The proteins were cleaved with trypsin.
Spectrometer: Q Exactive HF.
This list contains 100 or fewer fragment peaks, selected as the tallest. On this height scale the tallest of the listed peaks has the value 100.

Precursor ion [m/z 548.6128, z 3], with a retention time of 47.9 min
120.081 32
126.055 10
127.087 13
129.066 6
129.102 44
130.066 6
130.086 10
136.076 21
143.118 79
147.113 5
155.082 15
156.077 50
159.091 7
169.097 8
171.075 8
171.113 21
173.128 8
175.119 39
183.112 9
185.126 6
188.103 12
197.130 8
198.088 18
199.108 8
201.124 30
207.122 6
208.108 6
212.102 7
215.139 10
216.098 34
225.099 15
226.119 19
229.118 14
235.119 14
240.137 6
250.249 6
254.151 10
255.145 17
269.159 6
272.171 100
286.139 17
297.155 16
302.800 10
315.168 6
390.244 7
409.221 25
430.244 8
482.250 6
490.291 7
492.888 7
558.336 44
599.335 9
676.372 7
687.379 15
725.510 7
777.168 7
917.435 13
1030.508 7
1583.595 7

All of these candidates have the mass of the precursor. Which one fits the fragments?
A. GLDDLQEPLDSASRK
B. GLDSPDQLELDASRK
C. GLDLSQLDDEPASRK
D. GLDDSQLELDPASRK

(C)
Matching b and y ions: 4 for A, 4 for B, 8 for C and 5 for D.

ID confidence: confident
Annotation:
y1	147.113
y3	390.244
y5	558.336
y6	687.379
y8	917.435
y9	1030.508
b2	171.113
b3	286.139
y1-H2O	129.102
y1-NH3	130.086
a2	143.118